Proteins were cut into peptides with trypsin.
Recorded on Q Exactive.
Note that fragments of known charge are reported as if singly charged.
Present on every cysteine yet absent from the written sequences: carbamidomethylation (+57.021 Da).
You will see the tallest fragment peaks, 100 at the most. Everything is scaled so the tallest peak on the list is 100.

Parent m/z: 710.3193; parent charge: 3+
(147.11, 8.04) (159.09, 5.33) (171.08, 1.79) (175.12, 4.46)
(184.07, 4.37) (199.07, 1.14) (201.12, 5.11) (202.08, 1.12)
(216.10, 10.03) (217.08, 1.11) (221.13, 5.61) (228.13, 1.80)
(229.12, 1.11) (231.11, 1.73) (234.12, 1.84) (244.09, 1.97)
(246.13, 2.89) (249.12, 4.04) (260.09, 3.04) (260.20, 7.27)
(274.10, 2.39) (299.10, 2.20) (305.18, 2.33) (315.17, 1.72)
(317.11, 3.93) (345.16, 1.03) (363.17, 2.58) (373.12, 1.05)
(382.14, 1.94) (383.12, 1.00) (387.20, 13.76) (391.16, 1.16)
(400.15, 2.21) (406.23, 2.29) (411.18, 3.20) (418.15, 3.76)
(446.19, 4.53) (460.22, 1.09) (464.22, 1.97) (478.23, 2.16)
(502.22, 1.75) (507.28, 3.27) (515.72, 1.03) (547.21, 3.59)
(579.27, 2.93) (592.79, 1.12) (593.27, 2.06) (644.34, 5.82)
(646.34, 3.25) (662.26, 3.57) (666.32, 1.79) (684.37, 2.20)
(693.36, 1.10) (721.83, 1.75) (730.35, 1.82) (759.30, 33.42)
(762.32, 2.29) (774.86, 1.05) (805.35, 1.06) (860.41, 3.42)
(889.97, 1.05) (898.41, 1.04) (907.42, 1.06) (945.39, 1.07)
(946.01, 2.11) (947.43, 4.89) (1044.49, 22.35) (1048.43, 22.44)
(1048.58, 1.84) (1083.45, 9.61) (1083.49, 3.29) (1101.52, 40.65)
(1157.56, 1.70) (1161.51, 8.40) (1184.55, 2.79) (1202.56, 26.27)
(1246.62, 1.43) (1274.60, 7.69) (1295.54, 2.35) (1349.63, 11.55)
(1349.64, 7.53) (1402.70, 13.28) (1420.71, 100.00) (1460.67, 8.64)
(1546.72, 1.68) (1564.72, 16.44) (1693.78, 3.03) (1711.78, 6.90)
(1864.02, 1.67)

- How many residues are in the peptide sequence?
  21 residues long.

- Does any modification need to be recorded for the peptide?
  No, none.

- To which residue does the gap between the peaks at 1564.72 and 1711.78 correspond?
  Observed 147.06, residue mass 147.07, matched to phenylalanine (F).

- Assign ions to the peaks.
  147.11 [y1]; 184.07 [b3-18]; 202.08 [b3]; 260.09 [internal SGD]; 274.10 [internal GDT]; 299.10 [b4-18]; 305.18 [y3]; 317.11 [b4]; 345.16 [internal FSQ-18]; 363.17 [internal FSQ]; 400.15 [b5-18]; 406.23 [y4]; 418.15 [b5]; 464.22 [internal TFSQ]; 507.28 [y5]; 547.21 [b6-18]; 592.79 [y12-18^2]; 593.27 [y12-17^2]; 644.34 [y6]; 666.32 [y13-18^2]; 730.35 [y14-18^2]; 860.41 [y8]; 898.41 [y17-17^2]; 947.43 [y9]; 1044.49 [y10]; 1101.52 [y11]; 1184.55 [y12-18]; 1202.56 [y12]; 1349.63 [y13]; 1460.67 [y14-17]; 1546.72 [y15-18]; 1564.72 [y15]; 1693.78 [y16-18]; 1711.78 [y16]

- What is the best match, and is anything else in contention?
  GSGDTFSQFTGPSTDHTTGTK [high]